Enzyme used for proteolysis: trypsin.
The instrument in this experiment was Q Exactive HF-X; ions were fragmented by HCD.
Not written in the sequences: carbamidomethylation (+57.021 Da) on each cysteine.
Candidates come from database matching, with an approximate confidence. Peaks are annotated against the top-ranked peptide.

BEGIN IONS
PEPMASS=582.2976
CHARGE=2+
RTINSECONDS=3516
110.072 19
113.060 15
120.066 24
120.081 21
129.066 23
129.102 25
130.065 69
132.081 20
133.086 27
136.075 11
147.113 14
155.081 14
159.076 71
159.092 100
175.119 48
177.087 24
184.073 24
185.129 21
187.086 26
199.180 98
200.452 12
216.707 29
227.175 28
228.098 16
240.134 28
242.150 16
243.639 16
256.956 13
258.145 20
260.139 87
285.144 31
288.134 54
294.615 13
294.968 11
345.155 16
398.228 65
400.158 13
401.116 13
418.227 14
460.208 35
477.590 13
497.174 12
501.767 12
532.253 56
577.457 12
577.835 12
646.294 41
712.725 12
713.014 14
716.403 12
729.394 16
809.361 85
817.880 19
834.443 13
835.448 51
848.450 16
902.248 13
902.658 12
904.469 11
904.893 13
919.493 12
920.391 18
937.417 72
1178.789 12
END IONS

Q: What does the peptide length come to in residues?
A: Peptide length = 9 residues.

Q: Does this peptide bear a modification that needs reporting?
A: The answer is no.

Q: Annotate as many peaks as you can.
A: {"y1": 175.119, "y4": 532.253, "y5": 646.294, "y6": 809.361, "y7": 937.417, "b2": 227.175, "b6": 729.394, "y7-NH3": 920.391, "y7-H2O²⁺": 460.208, "a2": 199.180, "immonium Y": 136.075}

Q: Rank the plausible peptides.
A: LLQYNPMER 99%

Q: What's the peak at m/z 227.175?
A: Assignment for m/z 227.175: b2, i.e. the first 2 residues (LL), charge 1+.